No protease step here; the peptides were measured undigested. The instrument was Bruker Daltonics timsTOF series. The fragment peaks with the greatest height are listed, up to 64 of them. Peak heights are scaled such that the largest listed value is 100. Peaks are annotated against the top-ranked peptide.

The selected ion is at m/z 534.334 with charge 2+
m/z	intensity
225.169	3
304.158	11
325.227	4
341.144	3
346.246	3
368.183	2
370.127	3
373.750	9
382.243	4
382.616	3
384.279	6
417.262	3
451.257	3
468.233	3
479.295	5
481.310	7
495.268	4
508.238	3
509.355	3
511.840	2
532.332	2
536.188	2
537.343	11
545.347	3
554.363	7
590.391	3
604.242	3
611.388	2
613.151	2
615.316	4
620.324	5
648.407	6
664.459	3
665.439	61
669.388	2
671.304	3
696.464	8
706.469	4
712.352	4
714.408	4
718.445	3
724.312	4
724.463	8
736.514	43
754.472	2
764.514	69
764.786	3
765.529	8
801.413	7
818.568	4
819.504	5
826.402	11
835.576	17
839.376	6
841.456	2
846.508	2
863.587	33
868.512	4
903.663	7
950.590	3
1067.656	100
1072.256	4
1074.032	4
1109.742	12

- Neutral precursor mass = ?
  The calculation (m/z − 1.00728) × 2 returns 1066.653 Da.

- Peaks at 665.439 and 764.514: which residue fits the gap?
  The distance between the peaks is 99.075, which fits the residue mass of valine (V), 99.068.

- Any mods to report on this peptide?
  None to report.

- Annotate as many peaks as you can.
  304.16 = y2, 373.75 = b7-H2O++, 382.24 = int PGKV, 481.31 = int PGKVV, 509.36 = a5, 537.34 = b5, 648.41 = b6-NH3, 665.44 = b6, 736.51 = a7, 764.51 = b7, 765.53 = b7 13C, 835.58 = a8, 863.59 = b8, 1067.66 = precursor

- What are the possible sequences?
  RLLPGKVVW, 0.90

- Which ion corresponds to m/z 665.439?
  m/z: 665.439 | Ion: b6 | Description: the first 6 residues (RLLPGK), charge 1+

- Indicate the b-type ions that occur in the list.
  b5, b6, b7 and b8.